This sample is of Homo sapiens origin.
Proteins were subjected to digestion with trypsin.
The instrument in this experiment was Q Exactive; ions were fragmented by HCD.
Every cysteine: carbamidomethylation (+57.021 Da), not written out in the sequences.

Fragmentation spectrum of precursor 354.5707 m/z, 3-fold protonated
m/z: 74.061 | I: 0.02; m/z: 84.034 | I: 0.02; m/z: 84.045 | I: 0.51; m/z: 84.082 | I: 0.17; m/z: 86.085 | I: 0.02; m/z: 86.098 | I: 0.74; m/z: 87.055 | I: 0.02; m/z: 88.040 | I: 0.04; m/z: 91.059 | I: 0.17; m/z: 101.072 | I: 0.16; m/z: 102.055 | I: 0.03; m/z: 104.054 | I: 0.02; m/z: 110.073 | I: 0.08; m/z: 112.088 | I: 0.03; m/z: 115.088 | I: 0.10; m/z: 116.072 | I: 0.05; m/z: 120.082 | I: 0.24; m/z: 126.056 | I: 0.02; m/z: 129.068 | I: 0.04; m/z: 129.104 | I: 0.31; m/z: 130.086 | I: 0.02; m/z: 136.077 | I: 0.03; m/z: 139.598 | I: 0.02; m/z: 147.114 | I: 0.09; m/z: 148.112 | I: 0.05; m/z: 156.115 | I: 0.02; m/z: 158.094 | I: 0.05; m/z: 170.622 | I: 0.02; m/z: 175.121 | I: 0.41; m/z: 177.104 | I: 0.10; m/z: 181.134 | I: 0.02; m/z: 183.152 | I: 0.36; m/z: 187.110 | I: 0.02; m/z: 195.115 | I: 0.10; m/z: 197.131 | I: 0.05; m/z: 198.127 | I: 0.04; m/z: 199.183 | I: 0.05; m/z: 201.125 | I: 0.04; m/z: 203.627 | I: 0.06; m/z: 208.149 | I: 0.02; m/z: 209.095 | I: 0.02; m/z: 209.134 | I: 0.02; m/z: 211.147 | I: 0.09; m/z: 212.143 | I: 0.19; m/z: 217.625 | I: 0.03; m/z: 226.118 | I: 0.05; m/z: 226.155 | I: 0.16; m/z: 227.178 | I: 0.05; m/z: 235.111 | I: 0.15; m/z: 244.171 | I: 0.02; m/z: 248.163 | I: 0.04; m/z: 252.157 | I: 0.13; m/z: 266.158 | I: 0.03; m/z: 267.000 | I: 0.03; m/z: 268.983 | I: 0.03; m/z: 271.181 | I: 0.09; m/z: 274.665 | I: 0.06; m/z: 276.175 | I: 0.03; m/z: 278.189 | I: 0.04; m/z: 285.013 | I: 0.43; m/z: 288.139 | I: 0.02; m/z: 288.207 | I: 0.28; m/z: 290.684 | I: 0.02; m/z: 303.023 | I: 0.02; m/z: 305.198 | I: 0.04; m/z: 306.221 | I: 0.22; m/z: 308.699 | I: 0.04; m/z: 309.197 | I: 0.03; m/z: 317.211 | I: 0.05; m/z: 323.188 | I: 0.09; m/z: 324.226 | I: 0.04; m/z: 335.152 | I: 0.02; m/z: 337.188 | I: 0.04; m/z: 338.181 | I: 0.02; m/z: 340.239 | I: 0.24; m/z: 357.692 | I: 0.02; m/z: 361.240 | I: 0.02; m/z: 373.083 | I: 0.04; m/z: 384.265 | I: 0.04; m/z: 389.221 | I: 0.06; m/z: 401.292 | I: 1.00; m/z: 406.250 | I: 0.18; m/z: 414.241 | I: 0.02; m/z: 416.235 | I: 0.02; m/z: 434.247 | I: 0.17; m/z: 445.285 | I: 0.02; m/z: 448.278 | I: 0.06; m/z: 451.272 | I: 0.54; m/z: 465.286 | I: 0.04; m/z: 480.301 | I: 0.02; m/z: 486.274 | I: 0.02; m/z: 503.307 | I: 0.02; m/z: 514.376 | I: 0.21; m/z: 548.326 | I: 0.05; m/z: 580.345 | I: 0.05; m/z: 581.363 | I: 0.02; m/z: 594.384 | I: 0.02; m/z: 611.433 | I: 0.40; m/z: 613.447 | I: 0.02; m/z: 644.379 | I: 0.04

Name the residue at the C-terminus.
Arginine, i.e. R.

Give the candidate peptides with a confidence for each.
KPPQPIILR
How sure: 99%

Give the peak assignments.
84.045: imm. Q-NH3
84.082: imm. K-NH3
86.098: imm. L/I
101.072: imm. Q
112.088: imm. R-NH3
158.094: y1-NH3
175.121: y1
183.152: internal-PI-CO
195.115: internal-PP
199.183: internal-II-CO
208.149: b2-H2O
209.134: b2-NH3
211.147: internal-PI
217.625: b4-NH3 2+
226.155: b2
227.178: internal-II
271.181: y2-NH3
274.665: b5 2+
288.207: y2
305.198: b3-H2O
306.221: y5 2+
384.265: y3-NH3
401.292: y3
434.247: b4-NH3
451.272: b4
514.376: y4
548.326: b5
611.433: y5
644.379: b6-NH3

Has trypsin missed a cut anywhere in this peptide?
Count: 0.